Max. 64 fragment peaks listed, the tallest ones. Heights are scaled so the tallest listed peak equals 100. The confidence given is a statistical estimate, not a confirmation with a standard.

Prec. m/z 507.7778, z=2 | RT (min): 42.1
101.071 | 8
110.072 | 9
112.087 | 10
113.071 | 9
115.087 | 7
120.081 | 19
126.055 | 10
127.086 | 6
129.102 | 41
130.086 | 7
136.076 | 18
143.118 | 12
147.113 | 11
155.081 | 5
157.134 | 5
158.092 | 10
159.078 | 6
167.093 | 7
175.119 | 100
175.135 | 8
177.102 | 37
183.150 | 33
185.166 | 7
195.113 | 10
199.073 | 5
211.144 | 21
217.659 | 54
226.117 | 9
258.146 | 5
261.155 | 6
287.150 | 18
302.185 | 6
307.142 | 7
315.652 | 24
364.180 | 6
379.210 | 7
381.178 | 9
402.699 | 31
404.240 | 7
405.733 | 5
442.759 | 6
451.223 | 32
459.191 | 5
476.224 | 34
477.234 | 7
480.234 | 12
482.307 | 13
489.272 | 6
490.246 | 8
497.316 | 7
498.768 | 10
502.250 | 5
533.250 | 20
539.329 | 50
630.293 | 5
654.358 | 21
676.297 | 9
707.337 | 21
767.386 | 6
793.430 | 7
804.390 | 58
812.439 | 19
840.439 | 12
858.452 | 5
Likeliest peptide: (cam)-FRDGPPLR
How sure: 80%
Precursor neutral mass: 1013.541 Da
Annotation:
175.12	y1
482.31	y4
539.33	y5
654.36	y6
405.73	y7^2
476.22	b3
533.25	b4
630.29	b5
315.65	b5^2
364.18	b6^2
840.44	b7
158.09	y1-NH3
793.43	y7-NH3
459.19	b3-NH3
307.14	b5-NH3^2
177.10	a1
812.44	a7
498.77	precursor-H2O^2
112.09	immonium R-NH3
120.08	immonium F

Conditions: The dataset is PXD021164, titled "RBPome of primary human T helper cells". Sample origin: Homo sapiens. Sample conditions: material: CD4+ T helper cells (TH0 culture); treatment: UV crosslinking; extract: oligo-dT RNA interactome capture eluate, RNase treated. Proteolysis was carried out with trypsin. Mass spectrometer: Q Exactive HF. Fragmentation method: HCD.